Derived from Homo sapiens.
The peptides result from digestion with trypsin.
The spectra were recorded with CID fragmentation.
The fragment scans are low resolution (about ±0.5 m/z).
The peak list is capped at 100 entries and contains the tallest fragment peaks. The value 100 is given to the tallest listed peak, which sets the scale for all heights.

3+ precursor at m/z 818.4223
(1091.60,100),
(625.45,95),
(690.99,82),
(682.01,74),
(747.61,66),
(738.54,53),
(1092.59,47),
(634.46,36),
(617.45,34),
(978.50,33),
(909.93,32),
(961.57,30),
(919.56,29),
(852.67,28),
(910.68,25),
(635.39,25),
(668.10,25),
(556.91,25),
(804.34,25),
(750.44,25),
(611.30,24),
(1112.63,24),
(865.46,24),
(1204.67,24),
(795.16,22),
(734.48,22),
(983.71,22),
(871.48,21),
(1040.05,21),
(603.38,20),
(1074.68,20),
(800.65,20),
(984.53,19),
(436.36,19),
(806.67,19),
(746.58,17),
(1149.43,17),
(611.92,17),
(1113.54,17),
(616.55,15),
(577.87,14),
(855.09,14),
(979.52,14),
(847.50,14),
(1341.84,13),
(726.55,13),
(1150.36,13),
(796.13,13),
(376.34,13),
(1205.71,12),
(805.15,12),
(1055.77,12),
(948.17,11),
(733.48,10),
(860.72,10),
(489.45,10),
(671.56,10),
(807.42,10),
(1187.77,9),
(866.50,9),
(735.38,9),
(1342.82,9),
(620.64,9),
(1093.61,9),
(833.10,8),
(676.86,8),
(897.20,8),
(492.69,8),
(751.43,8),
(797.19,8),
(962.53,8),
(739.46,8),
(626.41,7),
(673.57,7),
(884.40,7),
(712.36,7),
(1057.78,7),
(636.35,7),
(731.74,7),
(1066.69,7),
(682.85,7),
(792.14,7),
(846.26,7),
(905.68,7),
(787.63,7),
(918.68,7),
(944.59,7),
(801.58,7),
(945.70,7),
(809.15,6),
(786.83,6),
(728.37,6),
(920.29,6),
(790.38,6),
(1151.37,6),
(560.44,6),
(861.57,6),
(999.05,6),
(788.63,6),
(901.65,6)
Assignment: (tmt)-NNFEHIQHIIIDDAQNFR (prob. 99%)
Modifications: a TMT 6/10/11-plex tag on the N-terminus
Mass error: +0.0 ppm
Matched intensity: 48%
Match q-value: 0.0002
From protein: Schlafen family member 5 (SLFN5, Q08AF3)
Taxon: Homo sapiens
Observed mass: 2452.245 Da
Labelled peaks:
y(5)+ 635.39
y(6)+ 750.44
y(7)+ 865.46
y(8)+ 978.50
y(9)+ 1091.60
y(10)+ 1204.67
y(11)+ 1341.84
y(11)++ 671.56
y(13)++ 792.14
y(14)++ 860.72
y(17)++ 1055.77
b(4)+ 734.48
b(5)+ 871.48
b(7)+ 1112.63
b(7)++ 556.91
b(8)++ 625.45
b(9)++ 682.01
b(10)++ 738.54
b(11)++ 795.16
b(12)++ 852.67
b(13)++ 909.93
b(16)++ 1066.69
b(16)-H2O++ 1057.78
y(3)+ or b(5)++ 436.36
y(5)-H2O+ or y(15)+++ 617.45
y(5)+ 13C 636.35
y(6)+ 13C 751.43
y(7)+ 13C 866.50
y(8)+ 13C 979.52
y(9)+ 13C 1092.59
b(7)+ 13C 1113.54
y(10)+ 13C 1205.71
y(11)+ 13C 1342.82